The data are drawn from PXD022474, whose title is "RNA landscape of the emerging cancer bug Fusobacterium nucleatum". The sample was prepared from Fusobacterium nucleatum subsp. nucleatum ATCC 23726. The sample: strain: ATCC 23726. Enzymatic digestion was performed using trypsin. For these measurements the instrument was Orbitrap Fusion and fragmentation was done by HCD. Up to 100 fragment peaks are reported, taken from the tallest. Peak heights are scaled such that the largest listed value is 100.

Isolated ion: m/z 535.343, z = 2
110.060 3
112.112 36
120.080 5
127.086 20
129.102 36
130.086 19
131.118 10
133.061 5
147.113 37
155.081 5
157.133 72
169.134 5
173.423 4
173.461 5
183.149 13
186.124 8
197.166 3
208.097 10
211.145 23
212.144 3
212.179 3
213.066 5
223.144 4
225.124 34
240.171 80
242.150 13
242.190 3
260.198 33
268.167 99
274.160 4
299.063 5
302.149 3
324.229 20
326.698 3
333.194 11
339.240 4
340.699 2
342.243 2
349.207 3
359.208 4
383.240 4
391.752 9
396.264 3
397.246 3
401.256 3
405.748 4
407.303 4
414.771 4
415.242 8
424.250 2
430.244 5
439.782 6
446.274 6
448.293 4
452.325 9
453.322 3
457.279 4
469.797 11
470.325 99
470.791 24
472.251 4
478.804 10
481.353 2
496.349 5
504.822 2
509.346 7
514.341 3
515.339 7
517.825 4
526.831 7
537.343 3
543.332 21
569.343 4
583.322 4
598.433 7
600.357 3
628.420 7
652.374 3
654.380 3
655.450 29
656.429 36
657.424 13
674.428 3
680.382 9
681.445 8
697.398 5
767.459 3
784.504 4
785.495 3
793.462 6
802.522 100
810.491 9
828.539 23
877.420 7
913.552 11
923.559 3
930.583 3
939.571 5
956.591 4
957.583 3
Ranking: unassigned
Precursor neutral mass: 1068.671 Da